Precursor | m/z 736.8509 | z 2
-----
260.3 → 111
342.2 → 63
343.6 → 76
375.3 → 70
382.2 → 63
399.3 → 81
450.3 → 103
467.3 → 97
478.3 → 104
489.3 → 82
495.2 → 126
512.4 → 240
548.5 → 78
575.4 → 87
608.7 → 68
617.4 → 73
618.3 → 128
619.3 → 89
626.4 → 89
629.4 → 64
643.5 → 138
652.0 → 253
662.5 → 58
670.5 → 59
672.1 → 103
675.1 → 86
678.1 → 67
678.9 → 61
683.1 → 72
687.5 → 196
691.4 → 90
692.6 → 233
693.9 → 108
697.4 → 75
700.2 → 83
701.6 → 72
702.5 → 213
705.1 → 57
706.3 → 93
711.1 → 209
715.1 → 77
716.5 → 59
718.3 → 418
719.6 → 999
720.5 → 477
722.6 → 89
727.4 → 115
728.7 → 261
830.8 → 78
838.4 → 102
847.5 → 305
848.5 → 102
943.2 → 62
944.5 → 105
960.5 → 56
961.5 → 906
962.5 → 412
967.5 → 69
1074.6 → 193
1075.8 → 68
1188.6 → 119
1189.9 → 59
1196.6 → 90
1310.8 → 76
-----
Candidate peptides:
#1 VANNLNNDENDLK, 99%
Modifications: none
Formula: C59H97N19O25
Theoretical neutral mass: 1471.6903 Da
Precursor mass error: -2.1 ppm
Backbone bonds with an ion: 10 of 12
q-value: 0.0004
Observed mass: 1471.687 Da
Annotation:
260.3 → y2
375.3 → y3
382.2 → b4-NH3
399.3 → b4
489.3 → y4
495.2 → b5-NH3
512.4 → b5
618.3 → y5
626.4 → b6
652.0 → y11^2
687.5 → y12^2
716.5 → y6-NH3
838.4 → b8-NH3
847.5 → y7
848.5 → y7 iso1
944.5 → y8-NH3
961.5 → y8
962.5 → y8 iso1
967.5 → b9-NH3
1074.6 → y9
1188.6 → y10

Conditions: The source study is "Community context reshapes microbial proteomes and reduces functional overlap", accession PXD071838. Proteins were proteolysed with trypsin. Fragmentation used: CID. Low-resolution MS/MS; allow 0.5 m/z on fragment masses.